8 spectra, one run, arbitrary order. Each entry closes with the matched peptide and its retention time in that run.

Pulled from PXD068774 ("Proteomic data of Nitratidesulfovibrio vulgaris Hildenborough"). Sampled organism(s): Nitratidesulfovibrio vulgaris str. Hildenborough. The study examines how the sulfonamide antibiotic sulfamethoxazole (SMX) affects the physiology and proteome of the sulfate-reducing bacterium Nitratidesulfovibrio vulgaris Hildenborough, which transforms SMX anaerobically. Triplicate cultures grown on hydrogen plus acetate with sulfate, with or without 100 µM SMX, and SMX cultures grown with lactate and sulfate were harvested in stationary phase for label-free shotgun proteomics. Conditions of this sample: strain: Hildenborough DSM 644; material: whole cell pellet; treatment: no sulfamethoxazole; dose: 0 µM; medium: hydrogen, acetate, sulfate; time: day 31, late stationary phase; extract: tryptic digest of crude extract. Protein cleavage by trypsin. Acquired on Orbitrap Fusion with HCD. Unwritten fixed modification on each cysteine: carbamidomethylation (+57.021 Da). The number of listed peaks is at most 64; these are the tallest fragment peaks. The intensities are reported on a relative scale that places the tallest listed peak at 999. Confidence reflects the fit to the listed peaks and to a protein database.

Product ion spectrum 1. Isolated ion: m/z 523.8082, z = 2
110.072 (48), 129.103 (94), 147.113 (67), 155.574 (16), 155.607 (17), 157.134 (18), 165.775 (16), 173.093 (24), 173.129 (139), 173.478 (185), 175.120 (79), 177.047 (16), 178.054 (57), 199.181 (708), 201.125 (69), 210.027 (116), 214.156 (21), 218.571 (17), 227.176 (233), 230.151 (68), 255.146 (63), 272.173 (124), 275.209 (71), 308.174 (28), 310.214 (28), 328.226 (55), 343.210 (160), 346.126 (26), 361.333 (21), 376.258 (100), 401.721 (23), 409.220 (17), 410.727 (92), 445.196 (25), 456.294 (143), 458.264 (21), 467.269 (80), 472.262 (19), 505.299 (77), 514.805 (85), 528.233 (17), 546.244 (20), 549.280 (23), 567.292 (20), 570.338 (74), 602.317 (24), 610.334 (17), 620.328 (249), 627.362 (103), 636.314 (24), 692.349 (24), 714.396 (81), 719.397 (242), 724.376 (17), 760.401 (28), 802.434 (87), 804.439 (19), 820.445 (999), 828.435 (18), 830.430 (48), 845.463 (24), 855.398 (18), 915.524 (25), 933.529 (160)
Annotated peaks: y1-18 = 129.10; y1 = 147.11; int(TV-28) = 173.13; a2 = 199.18; int(TV) = 201.13; b2 = 227.18; int(TK) = 230.15; y2 = 275.21; b3-18 = 310.21; b3 = 328.23; int(DET) = 346.13; y3 = 376.26; y7-18(2+) = 401.72; y7(2+) = 410.73; int(TVDE) = 445.20; y8-18(2+) = 458.26; y8(2+) = 467.27; y4 = 505.30; precursor-18(2+) = 514.81; y5-18 = 602.32; y5 = 620.33; y6 = 719.40; y7-18 = 802.43; y7 = 820.45; y8-18 = 915.52; y8 = 933.53
Leading candidate: LLTVDETKK (very strong)
tR = 40.0 min

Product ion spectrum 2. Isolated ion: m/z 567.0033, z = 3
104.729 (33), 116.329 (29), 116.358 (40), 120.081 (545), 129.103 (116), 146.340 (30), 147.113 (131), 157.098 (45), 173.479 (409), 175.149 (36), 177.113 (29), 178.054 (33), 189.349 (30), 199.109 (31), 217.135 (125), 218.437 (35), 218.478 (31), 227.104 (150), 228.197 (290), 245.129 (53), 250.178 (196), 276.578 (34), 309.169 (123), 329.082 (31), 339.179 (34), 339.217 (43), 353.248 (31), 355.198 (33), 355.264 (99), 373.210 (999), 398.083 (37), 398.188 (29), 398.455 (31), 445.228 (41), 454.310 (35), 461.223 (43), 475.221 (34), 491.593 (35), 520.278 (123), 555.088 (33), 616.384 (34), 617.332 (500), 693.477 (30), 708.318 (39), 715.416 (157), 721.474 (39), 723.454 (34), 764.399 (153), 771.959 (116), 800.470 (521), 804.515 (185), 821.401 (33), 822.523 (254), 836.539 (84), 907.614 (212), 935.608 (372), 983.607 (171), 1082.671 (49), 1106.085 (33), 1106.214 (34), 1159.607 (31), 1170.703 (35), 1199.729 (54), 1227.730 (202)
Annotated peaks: immonium F = 120.08; a2 = 129.10; y1 = 147.11; b2 = 157.10; int(PE-28) = 199.11; int(FP-28) = 217.14; int(PE) = 227.10; int(FP) = 245.13; y5(2+) = 309.17; y3-18 = 355.20; y3 = 373.21; y4 = 520.28; y5 = 617.33; a7 = 693.48; y12(2+) = 715.42; b7 = 721.47; y6 = 764.40; y13(2+) = 771.96; y14(2+) = 800.47; b8-18 = 804.52; b8 = 822.52; a9 = 907.61; b9 = 935.61; b10 = 1082.67
Leading candidate: VGLVRPVTLFPFPEK (very strong)
tR = 127.7 min

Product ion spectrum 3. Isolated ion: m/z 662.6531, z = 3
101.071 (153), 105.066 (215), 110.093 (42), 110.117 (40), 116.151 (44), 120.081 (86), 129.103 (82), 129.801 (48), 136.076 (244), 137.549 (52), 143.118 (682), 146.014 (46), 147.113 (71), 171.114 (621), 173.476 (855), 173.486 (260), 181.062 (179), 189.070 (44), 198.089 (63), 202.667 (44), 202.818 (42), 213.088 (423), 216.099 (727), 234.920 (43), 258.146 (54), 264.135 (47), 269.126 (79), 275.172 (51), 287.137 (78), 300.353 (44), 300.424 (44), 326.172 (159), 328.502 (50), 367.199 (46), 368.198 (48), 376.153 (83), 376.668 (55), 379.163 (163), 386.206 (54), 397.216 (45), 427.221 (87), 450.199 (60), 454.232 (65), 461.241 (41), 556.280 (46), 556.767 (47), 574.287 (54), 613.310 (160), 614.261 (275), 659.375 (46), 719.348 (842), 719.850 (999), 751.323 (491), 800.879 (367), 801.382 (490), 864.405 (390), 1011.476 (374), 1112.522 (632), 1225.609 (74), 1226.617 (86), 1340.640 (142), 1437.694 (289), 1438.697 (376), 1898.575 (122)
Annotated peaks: immonium Q = 101.07; immonium F = 120.08; y1-18 = 129.10; immonium Y = 136.08; a2 = 143.12; y1 = 147.11; b2 = 171.11; int(SQ-18) = 198.09; int(PD) = 213.09; int(SQ) = 216.10; b3 = 258.15; int(ASQ-18) = 269.13; int(ASQ) = 287.14; int(PDI) = 326.17; y3 = 367.20; b4-18 = 368.20; int(YPD) = 376.15; int(SQY) = 379.16; b4 = 386.21; int(PDIT) = 427.22; int(ASQY) = 450.20; y4 = 454.23; y9(2+) = 556.77; int(PDITF) = 574.29; y10(2+) = 613.31; y5 = 614.26; y12(2+) = 719.35; y12(2+) iso1 = 719.85; y6 = 751.32; y13(2+) = 800.88; b14-18(2+) = 801.38; y7 = 864.41; y8 = 1011.48; y9 = 1112.52; y10 = 1225.61; y10 iso1 = 1226.62; y11 = 1340.64; y12 = 1437.69; y12 iso1 = 1438.70
Leading candidate: VASQYPDITFLHCSGYK (very strong)
tR = 93.9 min

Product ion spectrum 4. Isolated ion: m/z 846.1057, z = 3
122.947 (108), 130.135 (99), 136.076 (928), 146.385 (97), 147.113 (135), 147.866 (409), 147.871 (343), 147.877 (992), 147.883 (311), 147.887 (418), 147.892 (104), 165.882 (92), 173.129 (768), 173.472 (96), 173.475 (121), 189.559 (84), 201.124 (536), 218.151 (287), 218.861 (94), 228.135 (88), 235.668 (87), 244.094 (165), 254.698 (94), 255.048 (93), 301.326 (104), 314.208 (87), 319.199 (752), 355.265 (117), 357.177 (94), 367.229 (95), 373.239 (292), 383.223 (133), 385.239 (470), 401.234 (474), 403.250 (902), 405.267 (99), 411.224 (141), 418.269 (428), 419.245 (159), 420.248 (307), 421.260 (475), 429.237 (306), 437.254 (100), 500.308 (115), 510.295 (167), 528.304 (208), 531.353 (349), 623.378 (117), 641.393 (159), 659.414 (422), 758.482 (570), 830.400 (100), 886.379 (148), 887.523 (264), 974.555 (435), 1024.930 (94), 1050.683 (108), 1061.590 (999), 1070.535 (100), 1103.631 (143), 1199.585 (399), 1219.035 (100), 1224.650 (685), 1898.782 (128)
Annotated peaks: immonium Y = 136.08; y1 = 147.11; a2 = 173.13; b2 = 201.12; y2 = 218.15; int(VQ) = 228.14; int(EN) = 244.09; b3 = 314.21; y3 = 319.20; int(NEL) = 357.18; b4-18 = 411.22; y4 = 418.27; b4 = 429.24; a5 = 500.31; b5-18 = 510.30; b5 = 528.30; y5 = 531.35; b6-18 = 623.38; b6 = 641.39; y6 = 659.41; y7 = 758.48; y8 = 887.52; y9 = 974.56; y10 = 1061.59; b10 = 1070.54; b11 = 1199.59; y11 = 1224.65
Leading candidate: SLLDVLDAENELYSSEVQLVTAK (very strong)
tR = 117.0 min

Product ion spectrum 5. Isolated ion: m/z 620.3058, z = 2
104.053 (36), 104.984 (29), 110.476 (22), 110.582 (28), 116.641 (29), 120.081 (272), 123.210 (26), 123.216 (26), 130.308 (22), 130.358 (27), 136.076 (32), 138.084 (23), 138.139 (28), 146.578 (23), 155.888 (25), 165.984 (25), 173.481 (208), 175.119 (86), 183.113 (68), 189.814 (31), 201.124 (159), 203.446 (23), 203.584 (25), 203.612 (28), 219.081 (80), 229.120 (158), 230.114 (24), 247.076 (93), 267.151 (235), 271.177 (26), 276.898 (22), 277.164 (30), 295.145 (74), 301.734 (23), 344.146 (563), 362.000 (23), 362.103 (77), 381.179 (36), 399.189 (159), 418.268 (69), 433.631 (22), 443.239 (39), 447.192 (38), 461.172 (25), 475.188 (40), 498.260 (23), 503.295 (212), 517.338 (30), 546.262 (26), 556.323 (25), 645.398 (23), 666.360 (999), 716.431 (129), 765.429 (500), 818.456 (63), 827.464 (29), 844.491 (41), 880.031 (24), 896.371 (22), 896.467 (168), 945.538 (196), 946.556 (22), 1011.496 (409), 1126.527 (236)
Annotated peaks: immonium M = 104.05; immonium Y = 136.08; y1 = 175.12; a2 = 201.12; int(DM-28) = 219.08; b2 = 229.12; int(DM) = 247.08; y2-17 = 271.18; b3 = 344.15; int(DDM) = 362.10; a4 = 447.19; int(DDMV) = 461.17; b4 = 475.19; y4 = 503.30; y5 = 666.36; y6 = 765.43; y7 = 896.47; y8 = 1011.50; y9 = 1126.53
Leading candidate: LDDMVYSQLR (very strong)
Likely also present: FFTQAQVTAVK/2 at m/z 620.34, with b2 = 295.15; y4 = 418.27; y5 = 517.34; y6 = 645.40; y7 = 716.43; y8 = 844.49; y9 = 945.54
tR = 51.9 min

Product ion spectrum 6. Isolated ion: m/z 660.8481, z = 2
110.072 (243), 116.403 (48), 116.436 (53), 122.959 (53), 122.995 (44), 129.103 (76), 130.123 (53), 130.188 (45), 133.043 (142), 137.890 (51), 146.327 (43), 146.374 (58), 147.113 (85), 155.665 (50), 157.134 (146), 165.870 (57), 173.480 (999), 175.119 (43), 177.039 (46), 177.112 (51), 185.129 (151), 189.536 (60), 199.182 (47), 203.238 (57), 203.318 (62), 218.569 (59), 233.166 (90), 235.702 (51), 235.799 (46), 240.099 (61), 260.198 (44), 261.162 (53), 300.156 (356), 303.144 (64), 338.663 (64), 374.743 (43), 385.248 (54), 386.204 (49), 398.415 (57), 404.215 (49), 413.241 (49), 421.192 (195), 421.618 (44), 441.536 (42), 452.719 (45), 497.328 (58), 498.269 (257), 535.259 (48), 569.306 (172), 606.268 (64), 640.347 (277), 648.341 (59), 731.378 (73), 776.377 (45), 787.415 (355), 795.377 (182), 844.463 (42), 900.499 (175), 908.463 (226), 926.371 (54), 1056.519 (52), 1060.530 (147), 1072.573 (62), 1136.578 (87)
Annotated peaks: y1-18 = 129.10; y1 = 147.11; a2 = 157.13; b2 = 185.13; b3 = 300.16; a4 = 385.25; y3-18 = 386.20; y3 = 404.22; b4 = 413.24; y4 = 535.26; y5 = 648.34; y6-64 = 731.38; y6 = 795.38; y7-64 = 844.46; y7 = 908.46; y9-64 = 1072.57; y9 = 1136.58
Leading candidate: LADLIM[Oxidation]LMQEK (very strong)
tR = 90.3 min

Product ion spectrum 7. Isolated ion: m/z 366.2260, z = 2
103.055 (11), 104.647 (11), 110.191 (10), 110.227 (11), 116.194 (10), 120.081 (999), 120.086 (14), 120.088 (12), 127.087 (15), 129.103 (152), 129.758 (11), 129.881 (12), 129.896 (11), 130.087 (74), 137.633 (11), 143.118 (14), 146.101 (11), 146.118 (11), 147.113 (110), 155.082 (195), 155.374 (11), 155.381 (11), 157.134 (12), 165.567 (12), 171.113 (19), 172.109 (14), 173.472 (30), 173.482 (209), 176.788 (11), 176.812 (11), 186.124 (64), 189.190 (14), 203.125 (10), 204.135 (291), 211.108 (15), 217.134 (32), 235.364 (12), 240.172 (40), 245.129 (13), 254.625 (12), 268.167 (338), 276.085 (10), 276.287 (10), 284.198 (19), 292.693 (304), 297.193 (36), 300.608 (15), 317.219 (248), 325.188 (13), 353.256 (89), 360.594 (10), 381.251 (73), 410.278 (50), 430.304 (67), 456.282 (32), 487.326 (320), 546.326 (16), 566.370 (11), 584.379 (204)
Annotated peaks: immonium F = 120.08; int(PG-28) = 127.09; y1-18 = 129.10; y1-17 = 130.09; int(GL-28) = 143.12; y1 = 147.11; int(PG) = 155.08; int(GL) = 171.11; y2-18 = 186.12; y2 = 204.14; a2 = 217.13; b2 = 245.13; int(PGL) = 268.17; int(GLL) = 284.20; y6(2+) = 292.69; y3 = 317.22; int(PGLL) = 381.25; y4 = 430.30; y5 = 487.33; y6 = 584.38
Leading candidate: FPGLLGK (very strong)
tR = 66.5 min

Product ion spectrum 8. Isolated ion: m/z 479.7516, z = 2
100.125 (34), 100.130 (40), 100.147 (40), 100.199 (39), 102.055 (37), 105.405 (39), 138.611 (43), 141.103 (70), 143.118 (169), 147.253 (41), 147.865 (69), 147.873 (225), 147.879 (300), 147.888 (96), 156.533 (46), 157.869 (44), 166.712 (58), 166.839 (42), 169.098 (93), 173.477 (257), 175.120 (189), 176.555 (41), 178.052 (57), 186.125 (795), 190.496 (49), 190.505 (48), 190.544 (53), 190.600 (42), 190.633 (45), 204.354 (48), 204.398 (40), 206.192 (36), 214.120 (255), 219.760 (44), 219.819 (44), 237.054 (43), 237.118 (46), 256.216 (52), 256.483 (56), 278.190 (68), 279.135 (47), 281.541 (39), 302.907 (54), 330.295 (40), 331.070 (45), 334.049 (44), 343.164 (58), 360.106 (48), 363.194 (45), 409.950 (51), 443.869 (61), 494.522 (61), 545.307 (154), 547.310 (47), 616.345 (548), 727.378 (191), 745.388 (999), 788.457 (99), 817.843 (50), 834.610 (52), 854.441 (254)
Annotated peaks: immonium E = 102.06; y1 = 175.12; a2 = 186.13; b2 = 214.12; b3 = 343.16; y5 = 545.31; y6 = 616.35; y7-18 = 727.38; y7 = 745.39
Leading candidate: NVEAAALDR (very strong)
tR = 25.5 min